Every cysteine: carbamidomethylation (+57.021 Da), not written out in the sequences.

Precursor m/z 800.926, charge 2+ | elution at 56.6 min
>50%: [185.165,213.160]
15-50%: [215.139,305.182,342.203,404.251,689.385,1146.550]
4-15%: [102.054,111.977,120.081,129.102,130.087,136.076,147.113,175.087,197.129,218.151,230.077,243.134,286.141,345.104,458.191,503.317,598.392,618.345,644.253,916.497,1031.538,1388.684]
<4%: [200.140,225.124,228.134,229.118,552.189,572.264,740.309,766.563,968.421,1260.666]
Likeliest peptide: VIELDDNLADVVSAK
Reliability: confident, 99%
Chemical formula: C69H117N17O26; Monoisotopic mass: 1599.8356 Da; Bond coverage: 12 of 14; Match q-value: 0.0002; Protein: TPR protein (TPE_1261, S6A3P5); Location: 29-43; Neutral mass: 1599.837 Da
Fragment annotation: 102.05 -> immonium E, 129.10 -> y1-H2O+, 130.09 -> y1-NH3+, 147.11 -> y1+, 185.17 -> a2+, 200.14 -> y2-H2O+, 213.16 -> b2+, 215.14 -> IE-CO internal, 218.15 -> y2+, 225.12 -> IE-H2O internal, 228.13 -> NL internal, 229.12 -> LD internal, 230.08 -> DN internal, 243.13 -> IE internal, 286.14 -> ADV internal, 305.18 -> y3+, 342.20 -> b3+, 345.10 -> DDN internal, 404.25 -> y4+, 458.19 -> LDDN internal, 503.32 -> y5+, 618.35 -> y6+, 689.39 -> y7+, 916.50 -> y9+, 1031.54 -> y10+, 1146.55 -> y11+, 1388.68 -> y13+

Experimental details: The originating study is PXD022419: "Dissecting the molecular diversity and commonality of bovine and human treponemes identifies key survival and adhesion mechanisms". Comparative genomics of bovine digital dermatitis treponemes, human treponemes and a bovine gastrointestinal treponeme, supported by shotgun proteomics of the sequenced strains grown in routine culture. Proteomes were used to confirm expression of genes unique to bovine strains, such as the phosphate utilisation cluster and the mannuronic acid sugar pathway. Conditions of this sample: organism: Treponema pedis; material: cell pellet. Protein digestion was performed with trypsin. Spectra from Q Exactive.